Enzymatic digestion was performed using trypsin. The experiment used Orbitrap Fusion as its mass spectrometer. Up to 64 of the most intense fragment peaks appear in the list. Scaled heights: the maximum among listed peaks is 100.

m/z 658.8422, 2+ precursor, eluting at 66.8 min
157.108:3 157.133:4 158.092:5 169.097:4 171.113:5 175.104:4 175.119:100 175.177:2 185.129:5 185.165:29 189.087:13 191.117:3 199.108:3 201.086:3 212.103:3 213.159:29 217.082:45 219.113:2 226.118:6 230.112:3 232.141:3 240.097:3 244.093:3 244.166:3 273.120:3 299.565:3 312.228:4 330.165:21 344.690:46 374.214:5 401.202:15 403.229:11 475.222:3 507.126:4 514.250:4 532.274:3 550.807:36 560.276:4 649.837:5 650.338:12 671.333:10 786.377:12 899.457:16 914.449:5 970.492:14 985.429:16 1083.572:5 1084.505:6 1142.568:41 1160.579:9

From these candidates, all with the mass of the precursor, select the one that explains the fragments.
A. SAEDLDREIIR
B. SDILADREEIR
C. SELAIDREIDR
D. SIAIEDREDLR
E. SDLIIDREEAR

Option: C; peptide: SELAIDREIDR.

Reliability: 0.99
Interpreted peaks: y1 175.119, y5(2+) 344.690, b2 217.082, b10 1142.568, y9(2+) 550.807, b3 330.165, y7-17 899.457, b4 401.202, y8-17 970.492, a2 189.087, y6-17 786.377, y3 403.229, b8 914.449, y1-17 158.092, int. LA 185.129, y9-17 1083.572, precursor-18(2+) 649.837, int. LA-28 157.133, y4 532.274, y2-17 273.120, y1-18 157.108